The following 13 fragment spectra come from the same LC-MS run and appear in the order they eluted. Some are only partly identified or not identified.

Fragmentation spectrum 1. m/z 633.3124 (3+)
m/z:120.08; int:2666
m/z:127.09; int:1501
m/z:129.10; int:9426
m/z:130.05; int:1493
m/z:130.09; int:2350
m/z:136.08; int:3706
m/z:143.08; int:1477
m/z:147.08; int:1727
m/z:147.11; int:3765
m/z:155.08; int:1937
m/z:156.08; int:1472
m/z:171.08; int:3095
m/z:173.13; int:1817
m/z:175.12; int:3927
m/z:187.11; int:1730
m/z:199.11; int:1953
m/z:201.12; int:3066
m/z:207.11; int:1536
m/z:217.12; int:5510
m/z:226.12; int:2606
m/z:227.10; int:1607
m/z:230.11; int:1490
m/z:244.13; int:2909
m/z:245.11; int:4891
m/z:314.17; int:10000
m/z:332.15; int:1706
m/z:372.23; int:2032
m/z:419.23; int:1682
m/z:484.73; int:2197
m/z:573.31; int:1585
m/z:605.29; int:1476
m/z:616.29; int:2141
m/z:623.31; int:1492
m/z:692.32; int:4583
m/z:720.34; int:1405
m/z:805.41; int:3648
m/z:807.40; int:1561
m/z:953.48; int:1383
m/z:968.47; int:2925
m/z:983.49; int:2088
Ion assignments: 147.11: y1, 419.23: y5, 605.29: y7, 692.32: y8, 805.41: y9, 720.34: b6, 129.10: y1-H2O, 130.09: y1-NH3, 187.11: y2-NH3, 207.11: a2, 136.08: immonium Y
Best candidate: AYKDNQC[Carbamidomethyl]VIISGESGAGK selected as M+1
Estimated probability: 90%
Close rivals: none

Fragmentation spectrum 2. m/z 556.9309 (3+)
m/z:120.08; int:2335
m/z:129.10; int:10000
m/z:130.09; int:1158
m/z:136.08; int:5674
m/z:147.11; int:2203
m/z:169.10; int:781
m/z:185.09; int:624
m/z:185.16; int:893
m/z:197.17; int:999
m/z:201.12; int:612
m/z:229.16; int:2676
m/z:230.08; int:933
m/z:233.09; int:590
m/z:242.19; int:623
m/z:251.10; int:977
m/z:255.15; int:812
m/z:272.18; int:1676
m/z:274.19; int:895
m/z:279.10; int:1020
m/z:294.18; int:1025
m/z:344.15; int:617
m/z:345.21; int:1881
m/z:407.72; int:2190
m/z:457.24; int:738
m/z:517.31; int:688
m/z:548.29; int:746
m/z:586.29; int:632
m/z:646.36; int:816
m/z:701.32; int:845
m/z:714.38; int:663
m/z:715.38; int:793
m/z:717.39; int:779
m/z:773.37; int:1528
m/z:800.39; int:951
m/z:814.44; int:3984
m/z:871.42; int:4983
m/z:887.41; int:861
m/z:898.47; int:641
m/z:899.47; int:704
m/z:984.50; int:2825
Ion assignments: nothing assigned
Best candidate: unknown

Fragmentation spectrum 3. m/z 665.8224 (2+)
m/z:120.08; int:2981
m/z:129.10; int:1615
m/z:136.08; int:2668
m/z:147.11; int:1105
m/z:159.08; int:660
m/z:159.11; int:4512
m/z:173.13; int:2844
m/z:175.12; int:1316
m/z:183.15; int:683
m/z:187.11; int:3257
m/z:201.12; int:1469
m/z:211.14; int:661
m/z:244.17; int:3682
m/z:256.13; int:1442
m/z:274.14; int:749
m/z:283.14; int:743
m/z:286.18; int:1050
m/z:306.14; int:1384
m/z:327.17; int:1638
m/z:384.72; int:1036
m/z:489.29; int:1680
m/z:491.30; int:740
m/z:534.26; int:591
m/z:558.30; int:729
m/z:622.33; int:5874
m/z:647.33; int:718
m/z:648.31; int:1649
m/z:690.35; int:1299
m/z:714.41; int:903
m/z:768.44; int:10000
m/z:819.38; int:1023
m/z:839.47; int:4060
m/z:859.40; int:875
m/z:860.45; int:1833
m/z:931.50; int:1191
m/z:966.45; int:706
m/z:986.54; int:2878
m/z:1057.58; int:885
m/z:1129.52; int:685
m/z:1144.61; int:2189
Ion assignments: 147.11: y1, 534.26: y5, 647.33: y6, 819.38: y8, 966.45: y9, 1129.52: y10, 201.12: b2, 129.10: y1-H2O, 173.13: a2, 120.08: immonium F, 136.08: immonium Y
Best candidate: TVYFGDIGENSK selected as M+1
Estimated probability: 95%
Close rivals: none

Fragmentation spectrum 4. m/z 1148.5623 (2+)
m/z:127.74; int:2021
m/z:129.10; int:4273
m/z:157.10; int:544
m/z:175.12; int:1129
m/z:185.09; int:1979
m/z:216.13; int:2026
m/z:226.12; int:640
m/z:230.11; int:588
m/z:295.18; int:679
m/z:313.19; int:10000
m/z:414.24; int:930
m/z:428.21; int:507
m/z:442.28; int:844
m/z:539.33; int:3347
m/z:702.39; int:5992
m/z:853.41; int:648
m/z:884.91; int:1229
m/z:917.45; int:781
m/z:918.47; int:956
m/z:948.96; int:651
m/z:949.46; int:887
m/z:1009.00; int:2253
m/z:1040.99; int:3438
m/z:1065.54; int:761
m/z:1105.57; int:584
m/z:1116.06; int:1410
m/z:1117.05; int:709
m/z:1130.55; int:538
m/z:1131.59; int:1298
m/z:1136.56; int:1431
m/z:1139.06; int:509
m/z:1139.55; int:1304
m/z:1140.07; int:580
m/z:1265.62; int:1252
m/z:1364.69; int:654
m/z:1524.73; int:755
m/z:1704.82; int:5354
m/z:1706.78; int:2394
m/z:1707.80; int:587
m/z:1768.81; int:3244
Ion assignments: 175.12: y1, 442.28: y4, 539.33: y5, 702.39: y6, 918.47: y8, 1065.54: y9, 1136.56: y10, 1265.62: y11, 1364.69: y12, 1524.73: y13, 1768.81: y15, 884.91: y15^2, 948.96: y16^2, 1040.99: y18^2, 1704.82: y15-CH4SO, 1009.00: y18-CH4SO^2, 1116.06: precursor-CH4SO^2, 1139.06: precursor-H2O^2, 1139.55: precursor-NH3^2, 295.18: internal PSK-H2O, 313.19: internal PSK, 414.24: internal TPSK, 949.46: y16^2 M+1
Best candidate: LTPSKPM[Oxidation]C[Carbamidomethyl]VEAFTDYPPLGR selected as M+1
Estimated probability: 99%
Close rivals: none

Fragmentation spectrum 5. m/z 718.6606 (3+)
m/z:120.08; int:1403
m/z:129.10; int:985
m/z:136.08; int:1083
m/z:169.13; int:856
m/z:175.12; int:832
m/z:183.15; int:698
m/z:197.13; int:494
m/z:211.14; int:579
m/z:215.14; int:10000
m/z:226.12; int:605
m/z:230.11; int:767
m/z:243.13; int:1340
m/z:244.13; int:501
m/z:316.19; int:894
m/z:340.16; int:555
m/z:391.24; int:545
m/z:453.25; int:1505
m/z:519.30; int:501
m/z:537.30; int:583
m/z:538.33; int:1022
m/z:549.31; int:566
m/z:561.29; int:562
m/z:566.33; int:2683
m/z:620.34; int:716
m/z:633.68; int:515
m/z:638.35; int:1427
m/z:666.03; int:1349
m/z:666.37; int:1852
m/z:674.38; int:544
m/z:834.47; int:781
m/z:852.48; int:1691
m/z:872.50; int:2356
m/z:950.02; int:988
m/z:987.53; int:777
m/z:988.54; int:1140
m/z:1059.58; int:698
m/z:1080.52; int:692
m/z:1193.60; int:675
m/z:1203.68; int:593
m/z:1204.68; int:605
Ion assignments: 175.12: y1
Best candidate: MTLGLPVGAIM[Oxidation]NC[Carbamidomethyl]C[Carbamidomethyl]DNSGAR selected as M+1
Estimated probability: 20%
Close rivals: M[Oxidation]TLGLPVGAIMNC[Carbamidomethyl]C[Carbamidomethyl]DNSGAR selected as M+1 5%

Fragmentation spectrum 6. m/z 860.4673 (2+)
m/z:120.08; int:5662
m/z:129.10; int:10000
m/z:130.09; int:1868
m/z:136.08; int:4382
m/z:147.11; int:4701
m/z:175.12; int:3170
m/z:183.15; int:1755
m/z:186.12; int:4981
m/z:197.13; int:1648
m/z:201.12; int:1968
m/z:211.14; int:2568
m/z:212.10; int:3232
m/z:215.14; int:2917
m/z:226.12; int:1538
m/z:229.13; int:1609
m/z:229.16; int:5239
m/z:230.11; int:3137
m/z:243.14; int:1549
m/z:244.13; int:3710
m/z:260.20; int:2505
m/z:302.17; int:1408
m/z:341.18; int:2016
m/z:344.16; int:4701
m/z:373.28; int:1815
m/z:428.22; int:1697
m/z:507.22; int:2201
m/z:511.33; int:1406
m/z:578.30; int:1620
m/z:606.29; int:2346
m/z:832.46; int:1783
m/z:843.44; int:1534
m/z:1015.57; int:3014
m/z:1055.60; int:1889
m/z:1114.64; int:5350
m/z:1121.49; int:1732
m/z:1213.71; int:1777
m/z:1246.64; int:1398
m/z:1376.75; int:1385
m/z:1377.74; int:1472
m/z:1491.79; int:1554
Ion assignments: 147.11: y1, 260.20: y2, 373.28: y3, 1015.57: y9, 1114.64: y10, 1213.71: y11, 1376.75: y12, 1491.79: y13, 229.13: b2, 344.16: b3, 507.22: b4, 606.29: b5, 1121.49: b10, 129.10: y1-H2O, 130.09: y1-NH3, 212.10: b2-NH3, 578.30: a5, 244.13: internal KD, 136.08: immonium Y
Best candidate: [Carbamyl]-GKDYVVEDGDILLIK
Estimated probability: 85%
Close rivals: none

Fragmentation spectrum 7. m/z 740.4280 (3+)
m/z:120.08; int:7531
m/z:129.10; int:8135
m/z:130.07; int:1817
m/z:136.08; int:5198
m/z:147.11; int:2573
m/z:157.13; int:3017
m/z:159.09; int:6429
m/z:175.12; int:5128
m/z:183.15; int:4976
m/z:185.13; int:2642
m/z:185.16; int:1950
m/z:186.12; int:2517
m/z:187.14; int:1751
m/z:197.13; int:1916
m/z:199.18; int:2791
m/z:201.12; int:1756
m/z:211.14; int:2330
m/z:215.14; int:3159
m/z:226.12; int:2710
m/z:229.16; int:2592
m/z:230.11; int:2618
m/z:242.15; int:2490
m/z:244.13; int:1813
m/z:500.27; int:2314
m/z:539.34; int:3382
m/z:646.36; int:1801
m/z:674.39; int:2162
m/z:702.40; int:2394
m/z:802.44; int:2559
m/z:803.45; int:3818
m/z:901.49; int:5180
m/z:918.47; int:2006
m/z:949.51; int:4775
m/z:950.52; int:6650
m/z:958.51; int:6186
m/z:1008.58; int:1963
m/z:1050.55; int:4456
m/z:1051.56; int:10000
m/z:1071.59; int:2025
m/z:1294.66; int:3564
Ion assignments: 175.12: y1, 646.36: y6, 901.49: y9, 958.51: y10, 1071.59: y11, 211.14: b2, 183.15: a2, 120.08: immonium F
Best candidate: LPSDPSKPVILIGPGTGVAPFR selected as M+1
Estimated probability: 90%
Close rivals: none

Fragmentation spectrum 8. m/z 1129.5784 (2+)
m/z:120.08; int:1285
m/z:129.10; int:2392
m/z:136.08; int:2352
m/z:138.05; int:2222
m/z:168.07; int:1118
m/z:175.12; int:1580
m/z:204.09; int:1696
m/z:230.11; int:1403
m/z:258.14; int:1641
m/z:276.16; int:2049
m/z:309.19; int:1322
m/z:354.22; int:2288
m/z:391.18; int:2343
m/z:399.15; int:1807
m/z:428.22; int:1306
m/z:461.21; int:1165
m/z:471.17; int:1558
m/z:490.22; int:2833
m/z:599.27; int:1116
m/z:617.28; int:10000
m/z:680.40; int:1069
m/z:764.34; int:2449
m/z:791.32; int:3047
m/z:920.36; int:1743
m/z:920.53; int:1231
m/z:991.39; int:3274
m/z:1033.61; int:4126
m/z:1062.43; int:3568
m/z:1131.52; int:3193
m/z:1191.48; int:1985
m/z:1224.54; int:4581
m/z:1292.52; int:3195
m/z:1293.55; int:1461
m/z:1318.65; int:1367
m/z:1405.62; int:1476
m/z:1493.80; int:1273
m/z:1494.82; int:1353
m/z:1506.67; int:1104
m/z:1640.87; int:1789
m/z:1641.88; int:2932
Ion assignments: 276.16: y2, 391.18: y3, 617.28: y5, 764.34: y6, 1224.54: y10, 354.22: b4, 1033.61: b10, 1493.80: b14, 1640.87: b15, 129.10: y1-H2O, 258.14: y2-H2O, 599.27: y5-H2O, 461.21: internal PAYE, 680.40: internal PLNLEI, 120.08: immonium F, 136.08: immonium Y, 1641.88: b15 M+1
Best candidate: KGPAPLNLEIPAYEFPEDEK selected as M+1
Estimated probability: 90%
Close rivals: none

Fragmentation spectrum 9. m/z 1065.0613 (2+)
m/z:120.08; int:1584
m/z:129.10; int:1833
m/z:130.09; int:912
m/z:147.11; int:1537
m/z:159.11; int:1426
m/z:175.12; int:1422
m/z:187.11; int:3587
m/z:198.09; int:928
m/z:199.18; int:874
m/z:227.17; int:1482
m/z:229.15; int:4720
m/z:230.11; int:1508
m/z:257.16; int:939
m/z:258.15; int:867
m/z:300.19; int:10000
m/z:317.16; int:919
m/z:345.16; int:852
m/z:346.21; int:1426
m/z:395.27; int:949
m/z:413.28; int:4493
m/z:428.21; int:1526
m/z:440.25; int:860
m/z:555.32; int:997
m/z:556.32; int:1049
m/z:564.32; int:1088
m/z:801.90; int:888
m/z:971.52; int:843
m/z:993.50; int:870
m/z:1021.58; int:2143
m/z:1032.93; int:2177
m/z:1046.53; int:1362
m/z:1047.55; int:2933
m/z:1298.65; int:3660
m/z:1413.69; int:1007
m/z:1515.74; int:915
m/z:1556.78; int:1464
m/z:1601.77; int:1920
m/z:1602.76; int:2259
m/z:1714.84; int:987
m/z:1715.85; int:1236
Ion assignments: 147.11: y1, 346.21: y3, 564.32: y5, 993.50: y9, 1298.65: y12, 1413.69: y13, 1601.77: y15, 1714.84: y16, 187.11: b2, 300.19: b3, 413.28: b4, 129.10: y1-H2O, 130.09: y1-NH3, 257.16: y2-H2O, 258.15: y2-NH3, 395.27: b4-H2O, 159.11: a2, 199.18: internal LL-CO, 227.17: internal LL, 120.08: immonium F, 1715.85: y16 M+1
Best candidate: SVLLISTDPAHNLSDAFAQK selected as M+2
Estimated probability: 99%
Close rivals: none

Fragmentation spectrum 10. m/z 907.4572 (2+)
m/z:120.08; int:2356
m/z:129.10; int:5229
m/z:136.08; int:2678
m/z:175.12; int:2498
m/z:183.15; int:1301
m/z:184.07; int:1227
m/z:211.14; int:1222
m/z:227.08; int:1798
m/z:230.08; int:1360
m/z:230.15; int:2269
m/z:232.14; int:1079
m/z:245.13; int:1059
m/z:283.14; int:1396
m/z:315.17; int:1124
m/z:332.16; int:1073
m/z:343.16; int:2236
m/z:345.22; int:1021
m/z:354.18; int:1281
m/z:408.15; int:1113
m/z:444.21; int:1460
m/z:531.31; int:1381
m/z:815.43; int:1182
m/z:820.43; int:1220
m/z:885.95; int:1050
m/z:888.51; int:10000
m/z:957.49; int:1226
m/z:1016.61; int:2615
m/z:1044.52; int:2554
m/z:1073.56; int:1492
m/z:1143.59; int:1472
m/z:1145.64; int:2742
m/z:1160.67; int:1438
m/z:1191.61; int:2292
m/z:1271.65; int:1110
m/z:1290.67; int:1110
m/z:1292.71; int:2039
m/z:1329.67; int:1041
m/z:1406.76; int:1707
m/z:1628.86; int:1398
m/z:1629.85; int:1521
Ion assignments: 175.12: y1, 232.14: y2, 345.22: y3, 531.31: y4, 888.51: y7, 1016.61: y8, 1145.64: y9, 1292.71: y10, 1406.76: y11, 408.15: b3, 227.08: b2-H2O, 245.13: internal PF, 120.08: immonium F, 136.08: immonium Y
Best candidate: [Carbamyl]-SNYNFEKPFLWLGR
Estimated probability: 90%
Close rivals: none

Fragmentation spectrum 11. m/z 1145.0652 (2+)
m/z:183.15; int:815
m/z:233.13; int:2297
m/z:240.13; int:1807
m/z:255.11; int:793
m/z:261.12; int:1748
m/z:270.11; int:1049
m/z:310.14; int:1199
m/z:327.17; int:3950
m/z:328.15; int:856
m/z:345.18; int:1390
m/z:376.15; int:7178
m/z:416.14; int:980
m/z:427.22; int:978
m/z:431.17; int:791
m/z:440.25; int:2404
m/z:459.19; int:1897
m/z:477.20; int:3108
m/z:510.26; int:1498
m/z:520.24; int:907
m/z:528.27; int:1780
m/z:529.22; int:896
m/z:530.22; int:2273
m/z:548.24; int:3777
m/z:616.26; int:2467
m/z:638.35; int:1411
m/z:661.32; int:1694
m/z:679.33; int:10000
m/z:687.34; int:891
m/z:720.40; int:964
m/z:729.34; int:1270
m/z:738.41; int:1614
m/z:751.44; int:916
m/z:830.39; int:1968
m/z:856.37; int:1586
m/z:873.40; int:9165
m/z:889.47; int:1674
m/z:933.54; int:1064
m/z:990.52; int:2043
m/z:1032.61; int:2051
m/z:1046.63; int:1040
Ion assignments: 679.33: y6, 889.47: y8, 990.52: y9, 345.18: b3, 873.40: b8, 661.32: y6-H2O, 240.13: b2-H2O, 327.17: b3-H2O, 440.25: b4-H2O, 856.37: b8-NH3, 233.13: internal PY-CO, 261.12: internal PY, 310.14: internal PET-H2O, 328.15: internal PET, 376.15: internal PYD, 416.14: internal DDNA, 427.22: internal PETV, 431.17: internal SLDD, 477.20: internal PYDT, 528.27: internal PETVT, 548.24: internal PYDTA, 687.34: internal PIPYDT
Best candidate: [Carbamyl]-TISLDDNAPETVTPIPYDTAI
Estimated probability: 40%
Close rivals: none

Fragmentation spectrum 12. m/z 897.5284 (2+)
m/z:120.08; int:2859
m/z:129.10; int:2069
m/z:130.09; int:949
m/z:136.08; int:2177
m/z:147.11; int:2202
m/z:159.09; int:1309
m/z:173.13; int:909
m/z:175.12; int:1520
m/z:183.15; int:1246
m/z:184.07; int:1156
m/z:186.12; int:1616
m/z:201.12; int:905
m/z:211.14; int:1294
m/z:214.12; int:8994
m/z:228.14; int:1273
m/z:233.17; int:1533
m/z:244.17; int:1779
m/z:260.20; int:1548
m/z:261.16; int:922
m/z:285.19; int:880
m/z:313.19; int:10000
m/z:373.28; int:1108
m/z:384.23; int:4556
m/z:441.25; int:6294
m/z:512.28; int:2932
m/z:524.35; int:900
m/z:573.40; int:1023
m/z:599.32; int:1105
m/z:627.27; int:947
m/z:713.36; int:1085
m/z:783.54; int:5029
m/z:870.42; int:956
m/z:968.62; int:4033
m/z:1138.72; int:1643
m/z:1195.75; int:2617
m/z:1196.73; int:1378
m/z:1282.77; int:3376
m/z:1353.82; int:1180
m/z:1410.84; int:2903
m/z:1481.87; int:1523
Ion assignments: 147.11: y1, 260.20: y2, 373.28: y3, 573.40: y5, 783.54: y7, 968.62: y9, 1138.72: y11, 1195.75: y12, 1282.77: y13, 1353.82: y14, 1410.84: y15, 1481.87: y16, 214.12: b2, 313.19: b3, 384.23: b4, 441.25: b5, 512.28: b6, 599.32: b7, 713.36: b9, 129.10: y1-H2O, 130.09: y1-NH3, 186.12: a2, 285.19: a3, 173.13: internal LS-CO, 183.15: internal PL-CO, 201.12: internal LS, 211.14: internal PL, 228.14: internal VAG, 524.35: internal PLSLL
Best candidate: [Carbamyl]-AVVAGASGGIGQPLSLLLK
Estimated probability: 90%
Close rivals: none

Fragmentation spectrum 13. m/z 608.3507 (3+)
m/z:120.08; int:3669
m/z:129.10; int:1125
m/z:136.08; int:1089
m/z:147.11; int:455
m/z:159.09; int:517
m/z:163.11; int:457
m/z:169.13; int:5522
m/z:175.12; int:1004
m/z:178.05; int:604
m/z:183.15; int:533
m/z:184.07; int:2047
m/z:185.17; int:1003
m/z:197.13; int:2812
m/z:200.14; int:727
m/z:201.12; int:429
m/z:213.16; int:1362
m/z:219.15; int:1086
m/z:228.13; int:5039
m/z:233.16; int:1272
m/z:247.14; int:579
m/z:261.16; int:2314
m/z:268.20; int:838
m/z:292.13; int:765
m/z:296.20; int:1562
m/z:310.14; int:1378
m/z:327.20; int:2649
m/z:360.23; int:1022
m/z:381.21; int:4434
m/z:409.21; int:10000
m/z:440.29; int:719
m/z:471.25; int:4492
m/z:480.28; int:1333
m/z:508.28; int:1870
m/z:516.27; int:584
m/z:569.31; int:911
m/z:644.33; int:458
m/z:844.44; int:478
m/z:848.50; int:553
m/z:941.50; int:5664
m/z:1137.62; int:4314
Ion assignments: 175.12: y1, 516.27: y4, 644.33: y5, 844.44: y7, 941.50: y8, 471.25: y8^2, 1137.62: y10, 569.31: y10^2, 228.13: b2, 327.20: b3, 440.29: b4, 200.14: a2, 296.20: internal VPV, 360.23: internal VIF, 381.21: internal PVPS, 120.08: immonium F
Best candidate: [Carbamyl]-AIVIFVPVPSLQGFHR
Estimated probability: 80%
Close rivals: none

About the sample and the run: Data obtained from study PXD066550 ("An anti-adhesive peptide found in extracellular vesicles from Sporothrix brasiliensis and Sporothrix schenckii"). Source organism: Sporothrix sp. Extracellular vesicles were isolated from two sporotrichosis agents, Sporothrix brasiliensis and Sporothrix schenckii, grown on solid medium, and their protein cargo was characterised by label-free proteomics to find shared and species-specific components. Three biological replicates per species were run, mostly in technical duplicate. EVs lyophilized, bead-lysed in 8 M urea, reduced (DTT), alkylated (iodoacetamide), trypsin-digested, stage-tip desalted; nanoLC C18 90-min gradient on Orbitrap Exploris 480, DDA with HCD. Proteolytic enzyme: trypsin. Peptides were fragmented with HCD and the spectra were recorded on Orbitrap Exploris 480.